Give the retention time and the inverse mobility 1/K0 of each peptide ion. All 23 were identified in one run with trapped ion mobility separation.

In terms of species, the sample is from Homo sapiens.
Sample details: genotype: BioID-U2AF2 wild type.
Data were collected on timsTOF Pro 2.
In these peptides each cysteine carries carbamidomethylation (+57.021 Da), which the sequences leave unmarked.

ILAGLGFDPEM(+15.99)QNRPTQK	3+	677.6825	60.9	0.908
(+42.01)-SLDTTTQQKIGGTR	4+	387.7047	20.8	0.756
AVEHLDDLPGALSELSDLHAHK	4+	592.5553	75.0	0.862
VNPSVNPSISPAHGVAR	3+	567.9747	44.3	0.944
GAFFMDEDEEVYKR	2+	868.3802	62.1	1.122
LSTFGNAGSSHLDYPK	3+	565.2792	52.3	0.876
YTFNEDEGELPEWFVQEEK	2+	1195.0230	87.7	1.270
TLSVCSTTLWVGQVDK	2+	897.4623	76.9	1.125
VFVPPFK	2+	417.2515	61.4	0.759
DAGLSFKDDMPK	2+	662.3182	55.9	1.019
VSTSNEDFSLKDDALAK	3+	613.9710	55.9	0.905
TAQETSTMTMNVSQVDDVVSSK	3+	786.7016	68.1	0.949
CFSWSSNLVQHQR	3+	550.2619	56.0	0.868
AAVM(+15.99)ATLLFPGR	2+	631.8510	70.1	0.960
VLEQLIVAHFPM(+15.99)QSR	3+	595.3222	72.6	0.918
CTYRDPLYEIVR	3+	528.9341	65.1	0.855
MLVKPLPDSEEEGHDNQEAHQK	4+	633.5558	36.2	0.956
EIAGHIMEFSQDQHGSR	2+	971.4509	48.1	1.226
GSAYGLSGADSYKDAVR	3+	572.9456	49.3	0.894
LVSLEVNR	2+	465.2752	49.2	0.843
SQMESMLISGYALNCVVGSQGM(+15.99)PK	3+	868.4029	86.4	1.072
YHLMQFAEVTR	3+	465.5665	60.0	0.803
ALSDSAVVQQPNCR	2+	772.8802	42.4	1.033